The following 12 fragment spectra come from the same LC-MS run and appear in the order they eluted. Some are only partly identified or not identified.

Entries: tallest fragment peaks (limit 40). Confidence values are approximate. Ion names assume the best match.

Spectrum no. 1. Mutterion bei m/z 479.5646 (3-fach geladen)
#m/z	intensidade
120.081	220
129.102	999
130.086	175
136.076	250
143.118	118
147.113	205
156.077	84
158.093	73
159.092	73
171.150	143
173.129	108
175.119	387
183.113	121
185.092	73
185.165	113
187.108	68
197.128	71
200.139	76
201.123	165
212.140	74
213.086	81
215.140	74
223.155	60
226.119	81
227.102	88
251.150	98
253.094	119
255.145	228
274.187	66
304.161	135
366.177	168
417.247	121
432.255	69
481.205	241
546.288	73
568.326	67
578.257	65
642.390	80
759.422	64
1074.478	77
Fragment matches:
y1-NH3 158.093
y1 175.119
a2 223.155
b2 251.150
y2 304.161
b3 366.177
y3 417.247
b4 481.205
y4 546.288
b5 578.257
Ranking:
#1 HLDDPANQEIER, 0.99
Elemental formula: C59H93N19O23 | Protein: Aconitate hydratase, mitochondrial (Aco2, Q99KI0)

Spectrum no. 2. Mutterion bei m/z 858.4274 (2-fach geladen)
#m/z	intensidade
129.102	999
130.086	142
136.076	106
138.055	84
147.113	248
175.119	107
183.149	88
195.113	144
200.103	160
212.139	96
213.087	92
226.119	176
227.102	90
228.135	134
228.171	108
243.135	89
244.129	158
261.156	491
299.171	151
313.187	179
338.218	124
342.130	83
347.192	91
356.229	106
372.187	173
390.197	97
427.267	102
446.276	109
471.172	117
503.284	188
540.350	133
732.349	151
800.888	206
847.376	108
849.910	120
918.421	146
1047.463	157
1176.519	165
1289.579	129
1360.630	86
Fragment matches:
y1-H2O 129.102
y1-NH3 130.086
y1 147.113
b2 228.135
y3 347.192
y4 503.284
p-NH3++ 849.910
Ranking:
#1 QVPTVEAPEMMRAEK, 0.50
#2 AQEHRTEMEEKISK, 0.05
#3 another sequence or form, 0.45

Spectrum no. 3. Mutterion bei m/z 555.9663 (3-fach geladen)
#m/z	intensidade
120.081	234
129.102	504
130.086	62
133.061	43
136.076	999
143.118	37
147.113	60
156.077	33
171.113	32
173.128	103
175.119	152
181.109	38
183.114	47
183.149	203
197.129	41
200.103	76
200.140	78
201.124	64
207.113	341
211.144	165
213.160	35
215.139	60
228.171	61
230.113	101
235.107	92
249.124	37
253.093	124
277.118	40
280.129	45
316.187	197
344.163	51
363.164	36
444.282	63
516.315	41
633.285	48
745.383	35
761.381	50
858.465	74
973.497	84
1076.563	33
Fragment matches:
Y immonium 136.076
y2-H2O 201.124
a2 207.113
b2 235.107
y3 316.187
b3 363.164
y4 444.282
internal-PDGTYV 633.285
y10 1076.563
Ranking:
#1 YAQVKPDGTYVKPLS, 0.80
#2 another sequence or form, 0.20

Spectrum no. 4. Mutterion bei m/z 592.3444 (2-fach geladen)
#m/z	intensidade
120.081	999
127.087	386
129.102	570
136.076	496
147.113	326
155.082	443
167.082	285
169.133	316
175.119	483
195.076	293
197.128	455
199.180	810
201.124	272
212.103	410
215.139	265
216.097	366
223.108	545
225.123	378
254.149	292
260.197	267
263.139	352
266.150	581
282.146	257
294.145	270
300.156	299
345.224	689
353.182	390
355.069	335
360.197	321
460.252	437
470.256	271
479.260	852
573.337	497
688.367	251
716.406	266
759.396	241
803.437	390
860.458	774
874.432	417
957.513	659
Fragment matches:
y1 175.119
a2 199.180
y3 360.197
y10-H2O++ 470.256
y10++ 479.260
y7 716.406
y8 803.437
y9 860.458
y10 957.513
Ranking:
#1 ILPGSGSLVGQR, 0.99
Elemental formula: C51H90N16O16 | Protein: Cytosolic 10-formyltetrahydrofolate dehydrogenase (Aldh1l1, Q8R0Y6)

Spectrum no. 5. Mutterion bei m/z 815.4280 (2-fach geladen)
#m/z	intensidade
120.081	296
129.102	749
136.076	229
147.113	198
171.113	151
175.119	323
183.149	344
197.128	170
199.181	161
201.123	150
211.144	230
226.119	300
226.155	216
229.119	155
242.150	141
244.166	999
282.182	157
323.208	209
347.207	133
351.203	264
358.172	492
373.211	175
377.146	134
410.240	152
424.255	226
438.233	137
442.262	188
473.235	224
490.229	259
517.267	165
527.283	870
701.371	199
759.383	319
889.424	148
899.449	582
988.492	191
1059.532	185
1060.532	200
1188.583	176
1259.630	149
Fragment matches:
F immonium 120.081
y1-H2O 129.102
y1 147.113
a2 201.123
y2-H2O 226.155
b2 229.119
y2 244.166
b3-H2O 358.172
internal-DFGG 377.146
y4-H2O 424.255
y4 442.262
b5 490.229
y14++ 701.371
y9 899.449
b11 1059.532
b11 isotope 1060.532
b12 1188.583
Ranking:
#1 IDFGGLKPSGSEPTPK, 0.90
Elemental formula: C73H116N18O24 | Protein: Electrogenic aspartate/glutamate antiporter SLC25A12, mitochondrial (Slc25a12, Q8BH59)

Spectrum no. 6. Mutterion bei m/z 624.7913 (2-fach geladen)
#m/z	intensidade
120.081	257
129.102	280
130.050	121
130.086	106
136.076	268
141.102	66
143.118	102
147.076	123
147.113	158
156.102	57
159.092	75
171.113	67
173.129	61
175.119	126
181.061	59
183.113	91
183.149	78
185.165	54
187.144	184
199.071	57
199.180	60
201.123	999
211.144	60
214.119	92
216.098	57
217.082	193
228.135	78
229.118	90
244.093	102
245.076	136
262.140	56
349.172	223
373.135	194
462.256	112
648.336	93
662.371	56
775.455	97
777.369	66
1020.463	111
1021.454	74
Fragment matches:
y1-H2O 129.102
y1-NH3 130.086
y1 147.113
W immonium 159.092
a2 201.123
b2 229.118
y2 262.140
y3 349.172
internal-NEE 373.135
y4 462.256
y5 648.336
y8 1020.463
Ranking:
#1 DINEEWISDK, 0.99
Elemental formula: C54H81N13O21 | Protein: NADH-ubiquinone oxidoreductase 75 kDa subunit, mitochondrial (Ndufs1, Q91VD9)

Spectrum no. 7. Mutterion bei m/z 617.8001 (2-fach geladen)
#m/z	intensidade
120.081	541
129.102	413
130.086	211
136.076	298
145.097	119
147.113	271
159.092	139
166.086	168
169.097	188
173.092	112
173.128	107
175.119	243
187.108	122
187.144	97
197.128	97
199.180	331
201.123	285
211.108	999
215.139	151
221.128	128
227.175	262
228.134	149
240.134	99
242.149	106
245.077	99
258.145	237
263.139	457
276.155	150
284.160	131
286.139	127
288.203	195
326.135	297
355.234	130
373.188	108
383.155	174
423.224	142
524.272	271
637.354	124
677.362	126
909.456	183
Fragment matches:
F immonium 120.081
y1-H2O 129.102
y1-NH3 130.086
y1 147.113
internal-IT-CO 187.144
internal-IT-H2O 197.128
b2 211.108
internal-IT 215.139
internal-QI 242.149
y2-H2O 258.145
y2 276.155
b3 326.135
b4 383.155
y3 423.224
y4 524.272
y5 637.354
Ranking:
#1 LN[-17.0265]DGSQITFEK, 0.65
#2 another sequence or form, 0.35

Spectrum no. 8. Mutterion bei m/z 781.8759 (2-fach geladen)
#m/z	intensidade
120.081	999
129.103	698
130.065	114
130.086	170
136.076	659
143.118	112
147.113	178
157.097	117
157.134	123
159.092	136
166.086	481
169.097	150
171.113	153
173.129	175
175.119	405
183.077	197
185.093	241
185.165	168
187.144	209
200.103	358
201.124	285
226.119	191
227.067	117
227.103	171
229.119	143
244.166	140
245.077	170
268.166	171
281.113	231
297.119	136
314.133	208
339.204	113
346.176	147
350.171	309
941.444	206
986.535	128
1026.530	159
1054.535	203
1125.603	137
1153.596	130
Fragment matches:
F immonium 120.081
y1 166.086
b2-NH3 183.077
b2 200.103
y2 281.113
b9 941.444
a10 1026.530
b10 1054.535
a11 1125.603
b11 1153.596
Ranking:
#1 AQALDRDGNLVEDF, 0.90
Elemental formula: C66H103N19O25 | Protein: L-2-hydroxyglutarate dehydrogenase, mitochondrial (L2hgdh, Q91YP0)

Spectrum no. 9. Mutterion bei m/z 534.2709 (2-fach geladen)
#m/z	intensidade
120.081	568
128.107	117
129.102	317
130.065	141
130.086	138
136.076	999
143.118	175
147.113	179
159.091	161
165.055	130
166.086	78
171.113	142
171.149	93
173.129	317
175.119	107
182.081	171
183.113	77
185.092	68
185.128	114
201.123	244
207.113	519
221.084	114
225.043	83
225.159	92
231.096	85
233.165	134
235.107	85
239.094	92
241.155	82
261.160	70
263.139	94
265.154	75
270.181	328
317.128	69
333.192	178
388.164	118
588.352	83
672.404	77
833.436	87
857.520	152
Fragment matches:
y1-H2O 129.102
y1-NH3 130.086
Y immonium 136.076
y1 147.113
W immonium 159.091
a2 207.113
b2 235.107
internal-NMA 317.128
y2 333.192
internal-NMAA 388.164
y5 588.352
y7 833.436
Ranking:
#1 AYNMAALWK, 0.70
#2 another sequence or form, 0.30

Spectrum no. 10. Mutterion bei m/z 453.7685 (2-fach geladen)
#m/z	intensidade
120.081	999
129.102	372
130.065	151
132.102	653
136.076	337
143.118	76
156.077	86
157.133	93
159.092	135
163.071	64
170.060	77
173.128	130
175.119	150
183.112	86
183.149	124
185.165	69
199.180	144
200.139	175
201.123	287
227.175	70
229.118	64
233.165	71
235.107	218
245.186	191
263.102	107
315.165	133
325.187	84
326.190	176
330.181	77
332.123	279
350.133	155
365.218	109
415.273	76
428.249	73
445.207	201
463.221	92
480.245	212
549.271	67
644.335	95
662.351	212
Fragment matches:
F immonium 120.081
y1 132.102
internal-SL-CO 173.128
b2-NH3 183.112
b2 200.139
internal-SL 201.123
y2-H2O 227.175
internal-FS 235.107
y2 245.186
internal-DF 263.102
b3 315.165
internal-DFS-H2O 332.123
internal-DFS 350.133
b4-NH3 445.207
internal-DFSL 463.221
b5 549.271
b6-H2O 644.335
b6 662.351
Ranking:
#1 AKDFSLIL, 0.98
Elemental formula: C43H71N9O12 | Protein: Prohibitin-2 (Phb2, O35129)

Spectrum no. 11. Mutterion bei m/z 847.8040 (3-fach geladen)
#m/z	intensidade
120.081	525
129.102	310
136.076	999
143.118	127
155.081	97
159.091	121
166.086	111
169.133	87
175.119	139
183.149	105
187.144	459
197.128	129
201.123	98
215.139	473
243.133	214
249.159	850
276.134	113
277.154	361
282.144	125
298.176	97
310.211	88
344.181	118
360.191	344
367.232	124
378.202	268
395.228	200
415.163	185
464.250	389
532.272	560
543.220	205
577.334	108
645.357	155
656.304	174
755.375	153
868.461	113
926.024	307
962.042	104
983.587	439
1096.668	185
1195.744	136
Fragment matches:
y1-H2O 129.102
Y immonium 136.076
internal-PG 155.081
y3-NH3++ 166.086
internal-LT-CO 187.144
internal-LT-H2O 197.128
internal-LT 215.139
internal-LE 243.133
a2 249.159
b2 277.154
internal-LPS 298.176
internal-VLP 310.211
internal-TLE 344.181
b3-H2O 360.191
b3 378.202
internal-PGME 415.163
y5 532.272
internal-PGMEQ 543.220
y6 645.357
internal-PGMEQI 656.304
y17++ 926.024
y9 983.587
y10 1096.668
y11 1195.744
Ranking:
#1 YLTLEAPGMEQIVLPIKLPSSNK, 0.90
Elemental formula: C116H193N27O34S | Protein: Mitochondrial amidoxime reducing component 2 (Mtarc2, Q922Q1)

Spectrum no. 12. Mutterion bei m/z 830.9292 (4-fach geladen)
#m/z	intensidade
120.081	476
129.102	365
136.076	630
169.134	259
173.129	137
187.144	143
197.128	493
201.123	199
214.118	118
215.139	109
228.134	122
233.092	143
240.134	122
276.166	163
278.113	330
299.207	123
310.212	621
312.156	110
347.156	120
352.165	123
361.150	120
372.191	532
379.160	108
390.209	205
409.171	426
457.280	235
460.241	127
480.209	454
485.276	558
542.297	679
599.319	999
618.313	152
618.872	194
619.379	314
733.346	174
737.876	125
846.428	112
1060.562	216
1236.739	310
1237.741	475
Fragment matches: -
Ranking: unknown

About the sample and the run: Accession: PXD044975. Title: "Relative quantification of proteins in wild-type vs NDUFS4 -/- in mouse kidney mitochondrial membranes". This one is from Mus musculus. Sample details: material: kidney mitochondrial membranes; genotype: Ndufs4 knockout (-/-); health: Leigh syndrome model; time: age 4-5 weeks. The sample was digested using trypsin. Instrument: Q Exactive HF (fragmentation by HCD).